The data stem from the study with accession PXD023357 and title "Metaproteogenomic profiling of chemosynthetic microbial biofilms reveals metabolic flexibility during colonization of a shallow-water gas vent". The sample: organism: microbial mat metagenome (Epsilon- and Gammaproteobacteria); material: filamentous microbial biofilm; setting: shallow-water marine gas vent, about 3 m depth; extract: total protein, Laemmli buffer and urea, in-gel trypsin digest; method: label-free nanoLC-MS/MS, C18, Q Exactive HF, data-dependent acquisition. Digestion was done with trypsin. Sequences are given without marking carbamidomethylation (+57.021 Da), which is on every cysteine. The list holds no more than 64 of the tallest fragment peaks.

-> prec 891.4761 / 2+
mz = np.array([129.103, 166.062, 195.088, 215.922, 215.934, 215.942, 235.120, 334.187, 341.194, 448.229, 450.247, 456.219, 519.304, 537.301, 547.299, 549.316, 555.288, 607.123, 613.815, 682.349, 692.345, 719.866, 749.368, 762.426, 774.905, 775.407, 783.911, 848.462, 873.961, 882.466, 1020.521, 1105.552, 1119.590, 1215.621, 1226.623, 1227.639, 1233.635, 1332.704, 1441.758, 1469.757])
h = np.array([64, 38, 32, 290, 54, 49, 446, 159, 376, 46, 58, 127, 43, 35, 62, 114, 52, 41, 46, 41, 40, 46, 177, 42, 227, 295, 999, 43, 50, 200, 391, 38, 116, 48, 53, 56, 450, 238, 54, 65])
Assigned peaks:
- y15(2+), 783.911
- y12, 1233.635
- int PH, 235.120
- y10, 1020.521
- y3, 341.194
- y15-18(2+)+i, 775.407
- y13, 1332.704
- y15-18(2+), 774.905
- precursor-18(2+), 882.466
- y7, 749.368
- int PHV, 334.187
- y4, 456.219
- y11, 1119.590
- b5, 549.316
- y14, 1469.757
- y1-18, 129.103
- int PHVNV, 547.299
- b4, 450.247
- b14, 1441.758
- y5, 555.288
- y12-18, 1215.621
- int PHVN, 448.229
- b7, 762.426
- y6, 692.345
- int GH, 195.088
Putative peptide: SKPHVNVGTIGHVDHGK, probability 99%
Modifications: none
Molecular formula: C77H124N26O23
Calculated monoisotopic mass: 1780.9333 Da
Share of listed intensity explained: 84%
Bonds covered: 11 of 16
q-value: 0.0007
Precursor neutral mass: 1780.938 Da
Stretches of unproven order: S1-K2, G8-I10, H15-K17